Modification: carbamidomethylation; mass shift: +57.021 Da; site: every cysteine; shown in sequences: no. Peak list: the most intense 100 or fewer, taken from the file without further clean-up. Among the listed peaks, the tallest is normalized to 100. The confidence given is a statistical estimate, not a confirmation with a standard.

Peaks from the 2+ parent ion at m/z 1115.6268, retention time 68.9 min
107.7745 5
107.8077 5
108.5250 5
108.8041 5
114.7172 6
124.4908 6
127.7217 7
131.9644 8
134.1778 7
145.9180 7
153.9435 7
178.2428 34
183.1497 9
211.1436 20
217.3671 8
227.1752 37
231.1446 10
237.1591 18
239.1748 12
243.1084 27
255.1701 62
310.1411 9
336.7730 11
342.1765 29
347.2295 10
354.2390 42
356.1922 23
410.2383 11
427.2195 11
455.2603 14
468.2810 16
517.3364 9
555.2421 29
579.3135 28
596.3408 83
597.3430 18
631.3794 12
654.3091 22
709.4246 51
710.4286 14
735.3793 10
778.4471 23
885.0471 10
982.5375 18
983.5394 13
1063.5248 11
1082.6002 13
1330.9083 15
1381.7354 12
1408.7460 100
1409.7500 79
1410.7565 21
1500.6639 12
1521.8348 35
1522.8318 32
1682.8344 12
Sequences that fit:
- (ac)-VIVNQIIPTEVGFFNGIISK - good
Mods: acetylation on the N-terminus | Theoretical neutral mass: 2229.2409 Da | Precursor error: -0.8 ppm | Matched intensity: 74% | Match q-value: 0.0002
Interpreted peaks:
internal IP-CO 183.15
internal IP 211.14
a_2 227.18
b_2-H2O 237.16
internal NQ 243.11
b_2 255.17
internal VNQ 342.18
y_3 347.23
b_3 354.24
internal NQI 356.19
internal PTEV 427.22
internal IVNQ 455.26
b_4 468.28
y_5 517.34
b_5-NH3 579.31
b_5 596.34
b_5 M+1 597.34
y_6 631.38
b_6 709.42
b_6 M+1 710.43
y_7 778.45
y_9 982.54
y_9 M+1 983.54
y_13 1408.75
y_13 M+1 1409.75
y_13 M+2 1410.76
y_14 1521.83
y_14 M+1 1522.83

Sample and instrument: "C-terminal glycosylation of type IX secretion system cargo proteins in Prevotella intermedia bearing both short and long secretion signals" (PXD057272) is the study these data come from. The sample was obtained from Prevotella intermedia ATCC 25611 = DSM 20706. The sample: strain: ATCC 25611; medium: brain-heart infusion and tryptic soy broth with hemin, vitamin K and cysteine; time: 24 h growth. Proteins were digested with trypsin. Which instrument? Orbitrap Fusion Lumos.